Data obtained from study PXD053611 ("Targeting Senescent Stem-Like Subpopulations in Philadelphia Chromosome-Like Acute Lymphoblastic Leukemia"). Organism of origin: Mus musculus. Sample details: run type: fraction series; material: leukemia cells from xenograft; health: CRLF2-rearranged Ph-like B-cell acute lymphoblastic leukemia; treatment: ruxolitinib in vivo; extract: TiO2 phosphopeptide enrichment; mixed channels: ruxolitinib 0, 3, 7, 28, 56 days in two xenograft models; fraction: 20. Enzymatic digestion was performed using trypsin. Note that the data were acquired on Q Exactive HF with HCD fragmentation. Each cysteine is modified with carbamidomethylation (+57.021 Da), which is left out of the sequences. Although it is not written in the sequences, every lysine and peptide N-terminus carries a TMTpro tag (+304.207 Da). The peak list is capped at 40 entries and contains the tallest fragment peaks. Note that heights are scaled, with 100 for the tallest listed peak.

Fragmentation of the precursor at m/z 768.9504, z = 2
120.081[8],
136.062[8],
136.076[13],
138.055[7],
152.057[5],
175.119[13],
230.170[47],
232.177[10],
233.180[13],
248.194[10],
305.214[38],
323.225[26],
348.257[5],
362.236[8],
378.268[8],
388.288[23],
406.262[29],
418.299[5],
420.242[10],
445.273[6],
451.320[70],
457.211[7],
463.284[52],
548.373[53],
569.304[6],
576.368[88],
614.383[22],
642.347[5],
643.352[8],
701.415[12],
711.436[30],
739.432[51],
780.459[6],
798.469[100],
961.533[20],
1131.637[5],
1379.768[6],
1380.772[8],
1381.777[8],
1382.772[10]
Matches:
1) TGLYPSYK [confident]
Mods: only the fixed ones
Chemical formula: C60[13C]14H115N11[15N]4O19
Calculated monoisotopic mass: 1535.8845 Da
Backbone bonds with an ion: 7 of 7
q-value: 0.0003
Organism: Mus musculus
Measured neutral mass: 1535.886 Da
Fragment matches: y1 451.320, y2 614.383, y3 701.415, y4 798.469, y5 961.533, y7 1131.637, b1 406.262, b2 463.284, b3 576.368, b4 739.432, y4-H2O 780.459, b2-H2O 445.273, a1 378.268, a3 548.373, a4 711.436, immonium Y 136.076, intact tag 305.214